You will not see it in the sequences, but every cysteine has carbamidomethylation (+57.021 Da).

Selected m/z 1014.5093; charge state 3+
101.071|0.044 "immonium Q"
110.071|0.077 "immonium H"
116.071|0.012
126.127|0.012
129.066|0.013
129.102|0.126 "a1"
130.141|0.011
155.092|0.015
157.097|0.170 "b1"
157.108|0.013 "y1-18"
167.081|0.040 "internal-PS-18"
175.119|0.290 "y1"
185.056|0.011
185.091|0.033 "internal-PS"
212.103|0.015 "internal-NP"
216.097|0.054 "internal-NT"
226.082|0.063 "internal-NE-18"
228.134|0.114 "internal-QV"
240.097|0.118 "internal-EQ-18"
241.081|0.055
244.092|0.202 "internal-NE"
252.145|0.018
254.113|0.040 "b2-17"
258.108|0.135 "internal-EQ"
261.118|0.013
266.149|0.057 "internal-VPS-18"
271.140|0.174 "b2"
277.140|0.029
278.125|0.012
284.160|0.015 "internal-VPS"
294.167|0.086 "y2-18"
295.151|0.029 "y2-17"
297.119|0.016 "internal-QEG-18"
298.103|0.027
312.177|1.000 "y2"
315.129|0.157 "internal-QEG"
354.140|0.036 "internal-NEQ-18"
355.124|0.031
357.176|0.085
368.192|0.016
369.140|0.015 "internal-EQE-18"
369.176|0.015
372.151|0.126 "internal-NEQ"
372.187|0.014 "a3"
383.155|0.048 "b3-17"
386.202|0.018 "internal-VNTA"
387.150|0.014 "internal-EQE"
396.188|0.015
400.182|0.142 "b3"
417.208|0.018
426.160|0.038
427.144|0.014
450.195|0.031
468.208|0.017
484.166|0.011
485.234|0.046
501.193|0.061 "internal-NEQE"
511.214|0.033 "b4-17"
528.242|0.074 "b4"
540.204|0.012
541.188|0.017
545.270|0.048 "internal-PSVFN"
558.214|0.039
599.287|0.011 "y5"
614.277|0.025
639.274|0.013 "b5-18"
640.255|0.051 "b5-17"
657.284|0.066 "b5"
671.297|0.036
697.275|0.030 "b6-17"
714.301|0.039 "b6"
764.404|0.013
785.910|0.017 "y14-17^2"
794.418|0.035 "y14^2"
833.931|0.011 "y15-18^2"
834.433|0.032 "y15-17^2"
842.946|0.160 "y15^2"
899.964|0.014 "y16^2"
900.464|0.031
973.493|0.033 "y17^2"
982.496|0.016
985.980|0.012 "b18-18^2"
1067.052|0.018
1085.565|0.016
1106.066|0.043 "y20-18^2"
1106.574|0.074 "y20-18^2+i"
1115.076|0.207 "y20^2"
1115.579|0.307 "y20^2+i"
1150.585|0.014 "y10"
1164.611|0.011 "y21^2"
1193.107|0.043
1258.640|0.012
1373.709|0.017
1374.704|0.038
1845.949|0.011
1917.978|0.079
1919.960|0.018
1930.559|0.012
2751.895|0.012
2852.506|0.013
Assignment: [Carbamyl]-LNEQEGVPSVFNPPPSRPLQVNTADHR - confident
PTMs: carbamylation on the N-terminus; Theoretical neutral mass: 3040.5115 Da; Intensity explained: 82%; Backbone bonds with an ion: 15 of 26; Protein: FAS-associated factor 2 (FAF2, Q96CS3); Protein positions: 51-77; Species: Homo sapiens; Order not shown by the fragments: P8-V10, P14-R17, P18-N22, T23-D25

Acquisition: Material from Homo sapiens was analysed. Digestion enzyme: trypsin. Dissociation method: HCD.